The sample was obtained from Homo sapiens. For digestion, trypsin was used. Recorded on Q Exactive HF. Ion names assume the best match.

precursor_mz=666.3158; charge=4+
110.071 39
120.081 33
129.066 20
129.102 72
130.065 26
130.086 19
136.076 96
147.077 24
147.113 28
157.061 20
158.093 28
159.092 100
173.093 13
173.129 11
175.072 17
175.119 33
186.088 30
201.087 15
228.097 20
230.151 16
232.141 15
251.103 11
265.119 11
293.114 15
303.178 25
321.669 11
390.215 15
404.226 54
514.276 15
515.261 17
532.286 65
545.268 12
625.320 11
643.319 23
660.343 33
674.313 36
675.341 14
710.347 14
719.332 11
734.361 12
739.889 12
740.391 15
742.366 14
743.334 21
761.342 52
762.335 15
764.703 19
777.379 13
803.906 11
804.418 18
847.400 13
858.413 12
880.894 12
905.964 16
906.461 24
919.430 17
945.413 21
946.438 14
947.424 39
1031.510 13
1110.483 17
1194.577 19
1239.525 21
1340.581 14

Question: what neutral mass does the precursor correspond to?
The neutral mass is 2661.234 Da, from (m/z − 1.00728) × 4.

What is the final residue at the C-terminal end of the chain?
R = arginine.

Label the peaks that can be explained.
- y1, 175.119
- y2, 232.141
- y3, 303.178
- y4, 404.226
- y5, 532.286
- y6, 660.343
- y9, 1031.510
- y10, 1194.577
- y14++, 858.413
- b5, 545.268
- b6, 674.313
- b7, 761.342
- b8, 947.424
- b9, 1110.483
- b10, 1239.525
- b11, 1340.581
- b14++, 880.894
- b15++, 945.413
- y1-NH3, 158.093
- y5-H2O, 514.276
- y5-NH3, 515.261
- y6-NH3, 643.319
- y6-H2O++, 321.669
- b7-H2O, 743.334
- a8, 919.430
- internal AG, 129.066
- internal TA, 173.093
- internal EA, 201.087
- internal TK, 230.151
- internal YQ(+0.98)-CO, 265.119
- internal YQ(+0.98), 293.114
- imm Y, 136.076
- imm W, 159.092

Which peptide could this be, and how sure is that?
SRTEAESWYQ(+0.98)TKYEELQQTAGR
Conf.: 98%
Could also be: -